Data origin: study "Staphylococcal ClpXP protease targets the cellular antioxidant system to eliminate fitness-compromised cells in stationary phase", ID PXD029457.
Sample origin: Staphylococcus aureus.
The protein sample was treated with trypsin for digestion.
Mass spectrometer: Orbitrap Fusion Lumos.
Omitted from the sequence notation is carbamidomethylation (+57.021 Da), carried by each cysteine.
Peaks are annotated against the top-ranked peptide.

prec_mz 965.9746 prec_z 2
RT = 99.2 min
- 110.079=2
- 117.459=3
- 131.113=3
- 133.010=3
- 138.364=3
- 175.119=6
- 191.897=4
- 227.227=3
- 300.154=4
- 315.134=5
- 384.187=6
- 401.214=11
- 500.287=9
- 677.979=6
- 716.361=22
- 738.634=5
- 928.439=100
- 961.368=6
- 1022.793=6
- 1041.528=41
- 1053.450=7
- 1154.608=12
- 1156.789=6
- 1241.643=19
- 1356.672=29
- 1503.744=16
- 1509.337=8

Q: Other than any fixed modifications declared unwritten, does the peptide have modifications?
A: Nope.

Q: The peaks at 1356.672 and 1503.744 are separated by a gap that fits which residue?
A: The residue mass of phenylalanine (F) is 147.068, which matches the gap of 147.072.

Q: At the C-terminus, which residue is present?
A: Arginine, symbol R.

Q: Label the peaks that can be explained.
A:
* 175.12 = y1
* 401.21 = y3
* 500.29 = y4
* 716.36 = y6
* 928.44 = y8
* 1041.53 = y9
* 1154.61 = y10
* 1241.64 = y11
* 1356.67 = y12
* 1503.74 = y13
* 300.15 = b3
* 384.19 = y3-NH3
* 315.13 = GEQ internal

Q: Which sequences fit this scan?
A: LGEQFDSLLPDSEVPER (prob. 0.99)